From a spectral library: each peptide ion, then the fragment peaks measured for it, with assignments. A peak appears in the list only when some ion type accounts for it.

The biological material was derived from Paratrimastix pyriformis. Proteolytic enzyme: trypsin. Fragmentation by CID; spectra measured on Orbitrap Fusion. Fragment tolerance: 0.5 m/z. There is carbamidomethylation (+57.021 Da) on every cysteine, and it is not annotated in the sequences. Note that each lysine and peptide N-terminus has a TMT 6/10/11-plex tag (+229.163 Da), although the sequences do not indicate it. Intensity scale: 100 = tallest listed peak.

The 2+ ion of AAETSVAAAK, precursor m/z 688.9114
589.43,"100" [y4]
876.66,"97" [y7]
859.45,"85" [b7]
679.83,"77" [prec-H2O 2+]
501.26,"76" [b3]
930.62,"66" [b8]
447.32,"65" [y2]
376.28,"64" [y1]
518.30,"62" [y3]
602.24,"61" [b4]
1001.53,"54" [b9]
1076.62,"52" [y9]
775.40,"51" [y6]
788.36,"51" [b6]
1005.73,"40" [y8]
301.24,"38" [b1]
372.27,"33" [b2]
671.35,"33" [b5-H2O]
473.26,"14" [a3]
344.28,"12" [a2]
590.45,"12" [y4 isotope]
519.27,"9" [y3 isotope]
273.27,"8" [a1]
789.19,"8" [b6 isotope]
661.32,"8" [a5]
841.41,"7" [b7-H2O]
858.39,"7" [y7-H2O]
502.15,"6" [b3 isotope]
Chance of being right: 99%

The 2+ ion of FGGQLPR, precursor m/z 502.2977
732.43,"100" [b5]
619.35,"58" [b4]
627.35,"40" [y6]
493.50,"27" [prec-H2O 2+]
704.41,"19" [a5]
377.27,"16" [b1]
272.19,"14" [y2]
349.35,"10" [a1]
175.13,"9" [y1]
829.40,"7" [b6]
591.32,"7" [a4]
491.30,"7" [b3]
570.36,"5" [y5]
434.34,"5" [b2]
158.07,"5" [y1-NH3]
385.31,"5" [y3]
368.29,"4" [y3-NH3]
620.30,"4" [b4 isotope]
628.28,"4" [y6 isotope]
416.32,"3" [b2-H2O]
715.34,"3" [b5-NH3]
Chance of being right: 99%

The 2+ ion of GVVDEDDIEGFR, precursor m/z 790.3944
959.58,"100" [b7]
621.31,"90" [y5]
600.33,"72" [b4]
736.39,"54" [y6]
980.58,"54" [y8]
844.44,"50" [b6]
1201.62,"39" [b9]
781.36,"32" [prec-H2O 2+]
379.27,"30" [y3]
457.33,"20" [a3]
729.39,"17" [b5]
1194.58,"16" [y10]
386.25,"16" [b2]
1072.59,"16" [b8]
485.28,"12" [b3]
851.28,"11" [y7]
287.29,"8" [b1]
1293.69,"8" [y11]
604.29,"8" [y5-NH3]
962.34,"7" [y8-H2O]
1405.72,"6" [b11]
358.31,"6" [a2]
601.15,"6" [b4 isotope]
Chance of being right: 99%

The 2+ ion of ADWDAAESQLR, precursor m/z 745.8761
774.47,"100" [y7]
717.35,"92" [b4]
1075.58,"66" [y9]
416.24,"58" [y3 or b2]
736.96,"52" [prec-H2O 2+]
503.31,"39" [y4]
988.56,"39" [b7]
788.39,"24" [b5]
859.41,"17" [b6]
889.43,"16" [y8]
789.41,"15" [b5 isotope]
602.29,"14" [b3]
703.35,"12" [y6]
1203.61,"12" [b9]
1190.71,"12" [y10]
718.37,"10" [b4 isotope]
301.23,"10" [b1]
700.34,"9" [b4-NH3]
1076.52,"8" [y9 isotope]
343.23,"7" [y6-H2O 2+]
Chance of being right: 99%